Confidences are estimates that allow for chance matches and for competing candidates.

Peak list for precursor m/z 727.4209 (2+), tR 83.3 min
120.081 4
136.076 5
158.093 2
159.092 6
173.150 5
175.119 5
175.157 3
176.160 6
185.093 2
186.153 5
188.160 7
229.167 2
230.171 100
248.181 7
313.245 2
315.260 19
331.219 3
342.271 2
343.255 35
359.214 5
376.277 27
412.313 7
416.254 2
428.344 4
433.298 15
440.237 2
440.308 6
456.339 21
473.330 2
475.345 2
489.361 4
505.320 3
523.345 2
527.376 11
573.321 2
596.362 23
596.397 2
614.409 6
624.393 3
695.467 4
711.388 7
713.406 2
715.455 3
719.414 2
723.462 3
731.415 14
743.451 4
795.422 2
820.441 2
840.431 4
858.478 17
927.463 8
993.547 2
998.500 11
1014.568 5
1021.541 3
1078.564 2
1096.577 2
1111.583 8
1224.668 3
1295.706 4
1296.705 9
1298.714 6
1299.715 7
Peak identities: y1 at 376.277, y2 at 433.298, y3 at 596.362, y4 at 711.388, y5 at 840.431, y6 at 927.463, y7 at 998.500, y8 at 1111.583, b1 at 343.255, b2 at 456.339, b3 at 527.376, b4 at 614.409, b5 at 743.451, b6 at 858.478, b7 at 1021.541, b8 at 1078.564, b4-H2O at 596.397, a1 at 315.260, a2 at 428.344, a5 at 715.455, a7 at 993.547, immonium Y at 136.076, tag ion at 230.171
Ranked matches:
1) (tmt)-LLASEDYGK(tmt) (very strong, 99%)
PTMs: a TMT 6/10/11-plex tag on the N-terminus and a TMT 6/10/11-plex tag on K9
Elemental formula: C60[13C]8H110N12[15N]2O20
Calculated monoisotopic mass: 1452.8230 Da
Precursor mass error: +2.9 ppm
Matched intensity: 67%
Source protein: Spectrin alpha chain, non-erythrocytic 1 (Sptan1, P16546)
Organism: Mus musculus

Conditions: The biological source of the sample is Mus musculus. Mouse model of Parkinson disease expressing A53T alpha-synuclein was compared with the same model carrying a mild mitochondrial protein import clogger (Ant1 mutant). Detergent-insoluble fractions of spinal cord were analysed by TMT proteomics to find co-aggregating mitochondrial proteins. Sample conditions: material: spinal cord, Triton X-100 insoluble fraction; extract: 0.5% Triton X-100 insoluble fraction. The protease here was trypsin. Instrument: Orbitrap Fusion Lumos.